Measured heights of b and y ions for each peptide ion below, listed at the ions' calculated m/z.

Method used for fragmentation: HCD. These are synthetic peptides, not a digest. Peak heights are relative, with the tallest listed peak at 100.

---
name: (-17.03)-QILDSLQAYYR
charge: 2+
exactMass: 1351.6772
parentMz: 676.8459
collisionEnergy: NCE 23
mzs: [175.119,225.123,338.182,338.207,350.674,407.216,453.234,501.246,508.246,540.266,564.788,572.283,653.350,700.341,781.409,813.425,852.446,900.457,1015.484]
intensities: [15.0,4.0,35.0,9.0,3.0,11.0,36.0,50.0,7.0,40.0,24.0,78.0,13.0,100.0,8.0,34.0,37.0,48.0,51.0]
ann: ["y1+","b2+","y2+","b3+","y5++","y6++","b4+","y3+","y8++","b5+","y9++","y4+","b6+","y5+","b7+","y6+","b8+","y7+","y8+"]

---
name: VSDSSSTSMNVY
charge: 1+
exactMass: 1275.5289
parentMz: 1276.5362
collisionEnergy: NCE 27
mzs: [389.167,395.193,476.199,526.233,563.231,664.278,714.313,751.310,882.351,996.394,1095.462]
intensities: [8.0,3.0,10.0,4.0,9.0,9.0,4.0,13.0,17.0,65.0,100.0]
ann: ["b4+","y3+","b5+","y4+","b6+","b7+","y6+","b8+","b9+","b10+","b11+"]

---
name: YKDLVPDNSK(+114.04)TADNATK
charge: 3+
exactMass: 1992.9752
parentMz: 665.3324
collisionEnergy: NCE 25
mzs: [147.113,248.160,292.166,407.193,433.241,481.749,516.753,520.277,525.265,548.267,582.286,619.345,637.822,639.800,688.326,720.352,737.860,794.402,831.425,851.916,915.963,945.468,962.490,1032.500,1049.522,1375.645]
intensities: [2.0,2.0,9.0,5.0,3.0,3.0,1.0,4.0,5.0,3.0,4.0,32.0,3.0,2.0,100.0,19.0,10.0,2.0,2.0,14.0,2.0,2.0,2.0,2.0,2.0,4.0]
ann: ["y1+","y2+","b2+","b3+","y4+","y8++","b9++","b4+","y9++","y5+","y10++","b5+","b10++","y11++","y12++","y7+","y13++","y14++","b7+","y15++","y16++","b8+","y8+","b9+","y9+","y12+"]

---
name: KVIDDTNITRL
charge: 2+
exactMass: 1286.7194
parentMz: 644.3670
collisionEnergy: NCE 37
mzs: [228.171,288.203,341.255,389.251,456.282,502.335,571.309,578.820,616.378,717.425,832.452,947.479,1060.563,1159.632]
intensities: [10.0,2.0,5.0,6.0,3.0,4.0,1.0,1.0,7.0,41.0,37.0,70.0,100.0,34.0]
ann: ["b2+","y2+","b3+","y3+","b4+","y4+","b5+","b10++","y5+","y6+","y7+","y8+","y9+","y10+"]

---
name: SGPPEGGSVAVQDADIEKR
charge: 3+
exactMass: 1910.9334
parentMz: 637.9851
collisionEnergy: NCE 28
mzs: [145.061,175.119,242.114,273.174,303.214,366.206,432.257,468.209,487.749,537.283,545.341,572.801,660.367,694.362,722.873,731.405,787.394,835.921,846.432,884.447,974.490,1073.559,1144.596]
intensities: [1.6,6.4,7.9,1.6,7.9,6.4,4.8,3.2,4.8,6.4,7.9,4.8,6.4,3.2,22.2,14.3,11.1,100.0,20.6,7.9,20.6,7.9,7.9]
ann: ["b2+","y1+","b3+","y4++","y2+","y6++","y3+","b5+","y8++","y9++","y4+","y10++","y5+","y13++","y14++","y6+","y15++","y16++","y7+","y17++","y8+","y9+","y10+"]

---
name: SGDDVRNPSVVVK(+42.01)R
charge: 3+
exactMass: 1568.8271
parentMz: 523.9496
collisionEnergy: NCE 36
mzs: [145.061,175.119,222.650,260.088,272.184,345.224,372.667,375.115,413.761,421.194,444.293,464.710,543.361,548.833,598.367,630.284,642.430,655.881,713.394,729.462,741.905,744.327,826.515,841.380,928.412,940.557,1027.480]
intensities: [21.0,22.0,2.0,11.0,4.0,19.0,4.0,7.0,3.0,3.0,54.0,4.0,100.0,15.0,63.0,9.0,65.0,28.0,29.0,18.0,28.0,34.0,12.0,2.0,13.0,5.0,9.0]
ann: ["b2+","y1+","y3++","b3+","y4++","y2+","b7++","b4+","y7++","b8++","y3+","b9++","y4+","y9++","y10++","b6+","y5+","y11++","y12++","y6+","y13++","b7+","y7+","b8+","b9+","y8+","b10+"]